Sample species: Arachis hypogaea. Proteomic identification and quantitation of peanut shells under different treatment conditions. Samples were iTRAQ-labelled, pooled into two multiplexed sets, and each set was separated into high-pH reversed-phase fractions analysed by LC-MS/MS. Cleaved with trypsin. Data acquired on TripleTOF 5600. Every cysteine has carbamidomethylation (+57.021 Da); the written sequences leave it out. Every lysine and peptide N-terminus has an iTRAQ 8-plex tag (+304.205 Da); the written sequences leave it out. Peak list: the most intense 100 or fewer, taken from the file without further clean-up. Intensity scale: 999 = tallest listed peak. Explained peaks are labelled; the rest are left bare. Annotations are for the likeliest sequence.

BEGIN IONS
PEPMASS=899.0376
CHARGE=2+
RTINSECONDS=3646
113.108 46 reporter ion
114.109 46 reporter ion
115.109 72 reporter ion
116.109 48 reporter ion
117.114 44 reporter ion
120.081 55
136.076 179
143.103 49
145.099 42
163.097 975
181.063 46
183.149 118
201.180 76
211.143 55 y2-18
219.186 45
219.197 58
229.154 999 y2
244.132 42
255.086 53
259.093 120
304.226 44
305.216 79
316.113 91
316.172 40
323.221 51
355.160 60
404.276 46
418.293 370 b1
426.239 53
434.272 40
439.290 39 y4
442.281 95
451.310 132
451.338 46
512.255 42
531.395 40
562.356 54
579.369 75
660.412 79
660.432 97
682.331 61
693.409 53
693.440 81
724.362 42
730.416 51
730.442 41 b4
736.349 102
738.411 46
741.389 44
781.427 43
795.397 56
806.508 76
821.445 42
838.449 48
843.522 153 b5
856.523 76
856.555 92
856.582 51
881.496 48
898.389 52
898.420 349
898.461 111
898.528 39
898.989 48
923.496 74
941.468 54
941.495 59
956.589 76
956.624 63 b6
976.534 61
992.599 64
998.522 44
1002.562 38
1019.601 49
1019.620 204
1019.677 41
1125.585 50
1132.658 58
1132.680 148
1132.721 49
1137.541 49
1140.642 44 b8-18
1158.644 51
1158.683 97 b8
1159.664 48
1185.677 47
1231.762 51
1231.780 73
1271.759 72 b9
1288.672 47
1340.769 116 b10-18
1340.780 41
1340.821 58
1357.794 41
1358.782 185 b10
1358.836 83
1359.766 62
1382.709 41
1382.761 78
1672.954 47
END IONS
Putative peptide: LPTNILSDLSPIPL (prob. 0.99)
Modifications: only the fixed ones
Chemical formula: C76[13C]7H141N18[15N]O24
Precursor error: +0.2 ppm
Matched intensity: 28%
Bonds covered: 8 of 13
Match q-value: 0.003
Observed mass: 1796.061 Da
Peptide ends: one end was not made by the enzyme
Order taken from the database: P2-N4, S7-D8, P11-I12, P13-L14